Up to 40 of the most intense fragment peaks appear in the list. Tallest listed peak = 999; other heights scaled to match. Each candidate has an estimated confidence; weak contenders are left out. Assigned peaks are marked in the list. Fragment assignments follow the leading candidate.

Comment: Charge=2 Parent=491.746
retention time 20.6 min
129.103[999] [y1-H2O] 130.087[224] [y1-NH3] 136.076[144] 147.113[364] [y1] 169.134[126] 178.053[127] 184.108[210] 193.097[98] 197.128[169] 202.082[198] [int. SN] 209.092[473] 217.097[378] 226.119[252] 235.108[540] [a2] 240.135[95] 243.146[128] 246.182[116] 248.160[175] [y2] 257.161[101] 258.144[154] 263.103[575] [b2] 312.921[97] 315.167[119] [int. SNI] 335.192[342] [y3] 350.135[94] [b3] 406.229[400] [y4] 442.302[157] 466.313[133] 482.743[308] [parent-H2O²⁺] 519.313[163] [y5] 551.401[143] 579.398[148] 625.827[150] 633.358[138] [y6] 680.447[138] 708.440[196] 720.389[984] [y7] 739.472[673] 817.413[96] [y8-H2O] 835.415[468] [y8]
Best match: FDSNIASTK (very strong, 99%)
Mods: none | Molecular formula: C42H67N11O16 | Matched intensity: 58% | Backbone bonds with an ion: 8 of 8 | Order taken from the database: none

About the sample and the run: Source organism: Dictyostelium discoideum. O-fucosylated proteins of Dictyostelium discoideum slugs were captured by immunoprecipitation with anti-O-Ser-fucose antibodies. Wild-type AX3 was compared with a spy knockout lacking the O-fucosyltransferase, using three biological replicates with three technical replicates each. Digested with trypsin. The fragmentation method was HCD, and the measurements were made on Q Exactive Plus.